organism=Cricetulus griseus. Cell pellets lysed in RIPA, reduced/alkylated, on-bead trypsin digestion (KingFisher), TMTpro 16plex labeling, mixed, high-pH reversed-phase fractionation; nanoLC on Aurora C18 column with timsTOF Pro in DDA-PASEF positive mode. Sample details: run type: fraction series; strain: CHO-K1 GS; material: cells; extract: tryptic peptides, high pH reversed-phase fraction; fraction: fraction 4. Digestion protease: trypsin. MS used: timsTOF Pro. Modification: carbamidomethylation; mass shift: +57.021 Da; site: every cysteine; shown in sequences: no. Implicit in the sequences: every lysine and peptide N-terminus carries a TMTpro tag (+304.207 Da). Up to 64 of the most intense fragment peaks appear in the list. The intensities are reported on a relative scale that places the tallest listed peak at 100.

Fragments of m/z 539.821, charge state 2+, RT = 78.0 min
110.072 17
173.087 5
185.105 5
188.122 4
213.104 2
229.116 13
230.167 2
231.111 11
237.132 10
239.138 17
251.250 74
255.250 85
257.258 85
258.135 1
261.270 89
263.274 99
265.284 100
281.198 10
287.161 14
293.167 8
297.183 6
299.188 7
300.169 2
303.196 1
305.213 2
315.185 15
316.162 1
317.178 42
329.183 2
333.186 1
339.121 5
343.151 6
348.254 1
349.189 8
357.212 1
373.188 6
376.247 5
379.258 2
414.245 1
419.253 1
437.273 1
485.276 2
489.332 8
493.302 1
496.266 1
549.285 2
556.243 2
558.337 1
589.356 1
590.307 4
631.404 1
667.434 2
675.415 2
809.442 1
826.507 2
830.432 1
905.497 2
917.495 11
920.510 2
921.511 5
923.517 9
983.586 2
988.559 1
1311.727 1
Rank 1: ALWAASR
Assignment confidence: 0.90
Modified residues: only the fixed ones
Intensity explained: 3%
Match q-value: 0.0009
Order taken from the database: A5-R7
Ions assigned: 489.33 -> b2, 376.25 -> b1, 590.31 -> y5, 675.42 -> b3, 305.21 -> cleaved tag, 333.19 -> y3, 316.16 -> y3-NH3, 348.25 -> a1